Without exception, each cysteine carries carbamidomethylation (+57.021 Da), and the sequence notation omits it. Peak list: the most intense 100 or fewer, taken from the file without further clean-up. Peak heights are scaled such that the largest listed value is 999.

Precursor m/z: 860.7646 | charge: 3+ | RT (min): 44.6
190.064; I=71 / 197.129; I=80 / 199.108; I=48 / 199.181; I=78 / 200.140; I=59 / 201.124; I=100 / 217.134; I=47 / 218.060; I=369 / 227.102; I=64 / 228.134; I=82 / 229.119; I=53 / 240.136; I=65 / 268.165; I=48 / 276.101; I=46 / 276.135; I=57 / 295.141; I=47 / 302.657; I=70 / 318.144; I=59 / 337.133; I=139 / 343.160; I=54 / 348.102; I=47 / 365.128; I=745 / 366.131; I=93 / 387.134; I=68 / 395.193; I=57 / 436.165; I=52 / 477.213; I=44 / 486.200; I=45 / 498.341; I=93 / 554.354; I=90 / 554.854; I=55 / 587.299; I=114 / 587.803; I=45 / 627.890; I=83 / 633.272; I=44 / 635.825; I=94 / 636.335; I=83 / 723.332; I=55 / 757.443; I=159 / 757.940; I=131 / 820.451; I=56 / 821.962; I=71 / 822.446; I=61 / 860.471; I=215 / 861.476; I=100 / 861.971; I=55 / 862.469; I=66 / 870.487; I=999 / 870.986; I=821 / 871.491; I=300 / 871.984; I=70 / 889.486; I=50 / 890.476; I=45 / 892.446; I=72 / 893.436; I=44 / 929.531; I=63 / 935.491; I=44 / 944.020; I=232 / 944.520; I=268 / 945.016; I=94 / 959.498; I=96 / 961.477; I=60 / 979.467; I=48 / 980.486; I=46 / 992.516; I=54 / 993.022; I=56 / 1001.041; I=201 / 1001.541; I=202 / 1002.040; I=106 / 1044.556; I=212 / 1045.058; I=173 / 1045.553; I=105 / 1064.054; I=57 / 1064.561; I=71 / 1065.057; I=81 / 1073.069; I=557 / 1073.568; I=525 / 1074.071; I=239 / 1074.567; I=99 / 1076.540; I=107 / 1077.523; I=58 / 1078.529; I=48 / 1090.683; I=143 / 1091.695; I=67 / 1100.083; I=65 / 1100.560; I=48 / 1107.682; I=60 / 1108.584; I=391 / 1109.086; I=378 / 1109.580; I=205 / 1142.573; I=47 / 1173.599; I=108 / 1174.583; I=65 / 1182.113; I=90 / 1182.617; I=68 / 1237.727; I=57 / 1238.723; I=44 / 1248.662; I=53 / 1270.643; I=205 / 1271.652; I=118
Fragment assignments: a2 (190.064); PE-CO internal (199.108); b2 (218.060); PE internal (227.102); GFA internal (276.135); a3 (337.133); b3 (365.128); b3 M+1 (366.131); PEC internal (387.134); b4 (436.165); PECV internal (486.200); y4 (498.341); y10(2+) (554.354); y10(2+) M+1 (554.854); y11(2+) (627.890); PECVF internal (633.272); y13(2+) (757.443); y13(2+) M+1 (757.940); y14(2+) (821.962); y15(2+) (870.487); y15(2+) M+1 (870.986); y15(2+) M+2 (871.491); y15(2+) M+3 (871.984); y16(2+) (944.020); y16(2+) M+1 (944.520); y16(2+) M+2 (945.016); y17(2+) (1001.041); y17(2+) M+1 (1001.541); y17(2+) M+2 (1002.040); y18(2+) (1044.556); y18(2+) M+1 (1045.058); y18(2+) M+2 (1045.553); y19-H2O(2+) (1064.054); y19-H2O(2+) M+1 (1064.561); y19-H2O(2+) M+2 (1065.057); y19(2+) (1073.069); y19(2+) M+1 (1073.568); y19(2+) M+2 (1074.071); y19(2+) M+3 (1074.567); y10-NH3 (1090.683); y10-NH3 M+1 (1091.695); y20-NH3(2+) (1100.083); y20(2+) (1108.584); y20(2+) M+1 (1109.086); y20(2+) M+2 (1109.580); y21-NH3(2+) (1173.599); y21(2+) (1182.113); y21(2+) M+1 (1182.617)
Best match: CGFAGSNFPECVFPSVLGRPILR (99%)
Modifications: only the fixed ones
Backbone bonds with an ion: 12 of 22
Taxon: Echinococcus multilocularis
Observed mass: 2579.272 Da
Order taken from the database: C1-G2, C11-V12, P14-R19, P20-R23

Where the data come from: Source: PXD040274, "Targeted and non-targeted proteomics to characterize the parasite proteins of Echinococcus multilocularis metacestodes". Sample: Echinococcus multilocularis. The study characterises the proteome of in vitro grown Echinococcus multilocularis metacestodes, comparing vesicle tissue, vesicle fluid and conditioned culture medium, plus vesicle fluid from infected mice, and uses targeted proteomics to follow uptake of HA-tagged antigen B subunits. The digestion used trypsin. Fragmentation = HCD.